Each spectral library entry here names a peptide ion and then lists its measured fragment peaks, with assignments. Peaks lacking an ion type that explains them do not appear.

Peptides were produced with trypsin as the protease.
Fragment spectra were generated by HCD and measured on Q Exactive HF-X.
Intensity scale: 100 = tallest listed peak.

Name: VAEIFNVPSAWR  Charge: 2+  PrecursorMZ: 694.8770
1218.6414/10 (y10);
1089.5984/20 (y9);
976.5120/76 (y8);
959.4897/3 (y8-NH3);
829.4417/46 (y7);
773.4268/5 (b7);
715.3989/19 (y6);
674.3616/4 (b6);
616.3279/100 (y5);
599.2968/5 (y5-NH3);
519.2750/4 (y4);
413.2457/9 (b4);
385.2503/9 (a4);
375.2096/3 (internal-IFN);
314.1755/8 (internal-AEI);
300.1591/62 (b3);
272.1660/4 (a3);
262.1216/7 (internal-FN);
261.1614/4 (internal-IF);
243.1358/5 (internal-EI);
233.1694/3 (internal-IF-CO);
215.1422/10 (internal-EI-CO);
201.0898/10 (internal-AE);
197.1316/6 (internal-VP);
175.1211/9 (y1);
171.1150/50 (b2);
159.0941/2 (immonium W);
143.1198/17 (a2);
120.0826/11 (immonium F);
102.0566/5 (immonium E)
Chance of being right: 99%